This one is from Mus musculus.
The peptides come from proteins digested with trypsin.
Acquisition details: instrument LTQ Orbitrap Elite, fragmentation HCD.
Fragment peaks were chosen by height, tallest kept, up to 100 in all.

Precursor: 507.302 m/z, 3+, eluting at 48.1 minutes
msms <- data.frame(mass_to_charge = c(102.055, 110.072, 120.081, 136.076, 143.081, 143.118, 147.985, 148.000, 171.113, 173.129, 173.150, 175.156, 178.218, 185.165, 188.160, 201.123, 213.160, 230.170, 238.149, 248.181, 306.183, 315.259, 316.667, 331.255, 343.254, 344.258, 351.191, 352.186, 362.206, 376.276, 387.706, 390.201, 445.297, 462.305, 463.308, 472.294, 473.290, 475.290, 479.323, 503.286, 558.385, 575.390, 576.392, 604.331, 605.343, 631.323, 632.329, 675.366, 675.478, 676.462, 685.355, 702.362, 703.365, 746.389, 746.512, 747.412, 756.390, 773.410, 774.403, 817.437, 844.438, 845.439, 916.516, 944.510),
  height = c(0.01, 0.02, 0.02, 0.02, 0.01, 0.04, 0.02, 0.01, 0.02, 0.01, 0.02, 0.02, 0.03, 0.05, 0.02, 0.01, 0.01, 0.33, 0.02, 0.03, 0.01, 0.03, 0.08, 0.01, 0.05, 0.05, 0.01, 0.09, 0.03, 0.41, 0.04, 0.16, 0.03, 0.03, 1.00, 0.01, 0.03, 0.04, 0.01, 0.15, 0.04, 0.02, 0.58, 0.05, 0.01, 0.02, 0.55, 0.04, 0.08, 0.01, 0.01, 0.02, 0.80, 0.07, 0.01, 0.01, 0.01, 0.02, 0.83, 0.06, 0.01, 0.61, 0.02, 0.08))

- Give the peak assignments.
  376.276	y1 +K[TMT6plex]
463.308	y2 +S
576.392	y3 +L
390.201	b1 +[TMT6plex]-C[Carbamidomethyl]
503.286	b2 +L
632.329	b3 +E
703.365	b4 +A
774.403	b5 +A
845.439	b6 +A
944.510	b7 +V
445.297	y2-H2O
558.385	y3-H2O
685.355	b4-H2O
756.390	b5-H2O
362.206	a1
475.290	a2
604.331	a3
675.366	a4
916.516	a7
143.081	internal-AA
143.118	internal-AV-CO
171.113	internal-AV
173.129	internal-LS-CO
185.165	internal-VL-CO
201.123	internal-LS
213.160	internal-VL
102.055	immonium E
230.170	tag ion

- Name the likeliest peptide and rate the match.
  [TMT6plex]-C[Carbamidomethyl]LEAAAVLSK[TMT6plex] - confident